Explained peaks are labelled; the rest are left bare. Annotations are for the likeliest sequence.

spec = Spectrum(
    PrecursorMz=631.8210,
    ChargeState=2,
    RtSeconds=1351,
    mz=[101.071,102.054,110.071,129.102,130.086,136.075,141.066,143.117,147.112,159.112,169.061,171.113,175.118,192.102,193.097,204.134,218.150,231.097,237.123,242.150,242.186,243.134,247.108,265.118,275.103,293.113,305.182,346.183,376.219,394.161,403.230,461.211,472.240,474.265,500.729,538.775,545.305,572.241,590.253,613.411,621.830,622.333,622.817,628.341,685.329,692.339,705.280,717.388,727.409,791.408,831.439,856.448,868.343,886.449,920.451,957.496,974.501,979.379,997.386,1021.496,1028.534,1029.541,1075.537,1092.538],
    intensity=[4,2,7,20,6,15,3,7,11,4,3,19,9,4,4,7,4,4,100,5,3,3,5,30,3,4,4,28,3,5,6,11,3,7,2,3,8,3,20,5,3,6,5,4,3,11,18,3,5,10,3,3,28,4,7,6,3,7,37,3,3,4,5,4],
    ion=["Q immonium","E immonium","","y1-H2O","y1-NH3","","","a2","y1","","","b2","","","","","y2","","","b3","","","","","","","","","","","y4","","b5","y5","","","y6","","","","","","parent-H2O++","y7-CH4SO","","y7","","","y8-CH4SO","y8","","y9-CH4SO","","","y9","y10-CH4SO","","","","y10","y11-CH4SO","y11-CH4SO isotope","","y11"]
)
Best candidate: VAATEVM(ox)AAGQAK
P(correct): 99%
Elemental formula: C52H91N15O19S; Precursor mass error: -4.9 ppm; Measured neutral mass: 1261.627 Da; Order not fixed by the main ion series: V1-A2, G10-Q11

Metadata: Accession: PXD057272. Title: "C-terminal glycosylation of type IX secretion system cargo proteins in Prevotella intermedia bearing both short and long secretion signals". The specimen is from Prevotella intermedia ATCC 25611 = DSM 20706. The sample: strain: ATCC 25611; medium: brain-heart infusion and tryptic soy broth with hemin, vitamin K and cysteine; time: 24 h growth. Digestion of the proteins employed trypsin. Instrument of acquisition: Orbitrap Fusion Lumos.